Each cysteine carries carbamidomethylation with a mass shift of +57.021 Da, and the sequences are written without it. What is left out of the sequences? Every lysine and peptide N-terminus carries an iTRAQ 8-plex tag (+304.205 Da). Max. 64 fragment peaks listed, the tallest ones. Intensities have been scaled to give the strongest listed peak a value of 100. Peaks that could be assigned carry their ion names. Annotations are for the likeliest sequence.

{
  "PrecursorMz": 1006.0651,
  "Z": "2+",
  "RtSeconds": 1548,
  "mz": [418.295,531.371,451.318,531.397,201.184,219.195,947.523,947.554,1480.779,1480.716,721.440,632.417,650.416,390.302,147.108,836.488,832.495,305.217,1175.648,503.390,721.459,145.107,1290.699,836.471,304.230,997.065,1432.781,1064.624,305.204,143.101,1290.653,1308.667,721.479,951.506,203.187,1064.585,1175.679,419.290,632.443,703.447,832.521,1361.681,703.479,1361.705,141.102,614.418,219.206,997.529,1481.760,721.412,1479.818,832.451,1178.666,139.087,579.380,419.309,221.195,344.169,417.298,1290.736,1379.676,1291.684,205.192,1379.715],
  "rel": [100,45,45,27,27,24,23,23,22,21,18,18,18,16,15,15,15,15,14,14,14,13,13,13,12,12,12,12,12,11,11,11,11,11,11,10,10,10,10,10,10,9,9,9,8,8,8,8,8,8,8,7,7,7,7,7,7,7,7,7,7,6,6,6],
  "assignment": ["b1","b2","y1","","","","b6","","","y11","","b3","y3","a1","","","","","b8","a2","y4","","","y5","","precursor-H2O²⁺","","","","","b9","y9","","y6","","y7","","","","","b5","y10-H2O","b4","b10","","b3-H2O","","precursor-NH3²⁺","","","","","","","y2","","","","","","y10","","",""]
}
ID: LITAEDLDDAAQK (confidence 99%)
Elemental formula: C73[13C]14H147N21[15N]2O30 | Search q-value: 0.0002 | Neutral mass: 2010.116 Da

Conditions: Sample species: Arachis hypogaea. Digestion protease: trypsin. The instrument used was TripleTOF 5600.